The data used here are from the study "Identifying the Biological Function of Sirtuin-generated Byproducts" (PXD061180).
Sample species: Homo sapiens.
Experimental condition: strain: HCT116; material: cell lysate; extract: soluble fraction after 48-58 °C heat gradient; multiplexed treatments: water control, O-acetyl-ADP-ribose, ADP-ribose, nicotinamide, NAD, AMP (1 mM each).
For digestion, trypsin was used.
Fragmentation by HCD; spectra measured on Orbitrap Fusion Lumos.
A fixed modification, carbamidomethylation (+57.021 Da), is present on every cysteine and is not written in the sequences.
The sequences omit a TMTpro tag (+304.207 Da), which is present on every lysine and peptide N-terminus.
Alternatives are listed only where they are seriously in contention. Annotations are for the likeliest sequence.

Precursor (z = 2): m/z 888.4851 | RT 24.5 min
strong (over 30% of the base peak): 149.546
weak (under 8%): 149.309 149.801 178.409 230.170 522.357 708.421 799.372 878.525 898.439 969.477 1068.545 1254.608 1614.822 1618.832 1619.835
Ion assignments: 522.357 (y2); 708.421 (y4); 878.525 (y6); 799.372 (b4); 898.439 (b5); 969.477 (b6); 1068.545 (b7); 1254.608 (b9)
Peptide call: GNYCVAVADAK
Chance of being right: 0.90
Modified residues: only the fixed ones; Elemental formula: C65[13C]14H128N16[15N]4O23S; Calculated monoisotopic mass: 1774.9533 Da; Precursor mass error: +1.3 ppm; Backbone bonds with an ion: 5 of 10; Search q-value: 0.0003; From protein: Protein SGT1 homolog (SUGT1, Q9Y2Z0); Location: 59-69; Measured neutral mass: 1774.956 Da